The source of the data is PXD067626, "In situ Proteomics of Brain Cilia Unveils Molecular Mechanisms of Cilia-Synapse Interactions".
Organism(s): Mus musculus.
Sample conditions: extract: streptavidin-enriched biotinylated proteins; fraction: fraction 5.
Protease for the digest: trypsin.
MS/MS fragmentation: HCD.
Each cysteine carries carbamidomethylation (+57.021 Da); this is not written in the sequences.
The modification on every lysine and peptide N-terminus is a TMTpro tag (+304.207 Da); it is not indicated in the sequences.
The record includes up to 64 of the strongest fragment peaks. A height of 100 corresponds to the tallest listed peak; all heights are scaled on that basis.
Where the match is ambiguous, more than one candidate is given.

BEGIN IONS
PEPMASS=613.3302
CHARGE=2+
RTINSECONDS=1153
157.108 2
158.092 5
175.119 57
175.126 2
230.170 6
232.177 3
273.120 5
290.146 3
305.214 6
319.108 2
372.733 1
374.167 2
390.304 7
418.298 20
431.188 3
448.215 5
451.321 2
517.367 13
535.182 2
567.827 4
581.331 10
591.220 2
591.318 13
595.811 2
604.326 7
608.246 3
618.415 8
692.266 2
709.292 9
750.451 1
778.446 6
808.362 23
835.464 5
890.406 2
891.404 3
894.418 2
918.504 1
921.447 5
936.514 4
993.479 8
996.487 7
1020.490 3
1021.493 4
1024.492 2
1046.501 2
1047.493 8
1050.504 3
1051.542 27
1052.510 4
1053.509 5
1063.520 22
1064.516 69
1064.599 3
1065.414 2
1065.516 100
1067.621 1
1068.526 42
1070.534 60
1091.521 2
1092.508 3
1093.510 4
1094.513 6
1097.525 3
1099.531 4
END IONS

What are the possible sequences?
IVTCGTDR
Posterior probability: 0.99

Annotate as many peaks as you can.
175.119 y(1) | 290.146 y(2) | 448.215 y(4) | 608.246 y(5) | 709.292 y(6) | 808.362 y(7) | 418.298 b(1) | 517.367 b(2) | 618.415 b(3) | 778.446 b(4) | 835.464 b(5) | 936.514 b(6) | 1051.542 b(7) | 157.108 y(1)-H2O | 158.092 y(1)-NH3 | 273.120 y(2)-NH3 | 374.167 y(3)-NH3 | 431.188 y(4)-NH3 | 591.220 y(5)-NH3 | 692.266 y(6)-NH3 | 918.504 b(6)-H2O | 390.304 a(1) | 750.451 a(4) | 604.326 prec-H2O 2+ | 319.108 TCG internal | 305.214 intact tag

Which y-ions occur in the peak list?
y1, y2, y4, y5, y6 and y7.

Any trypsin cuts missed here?
No site was missed.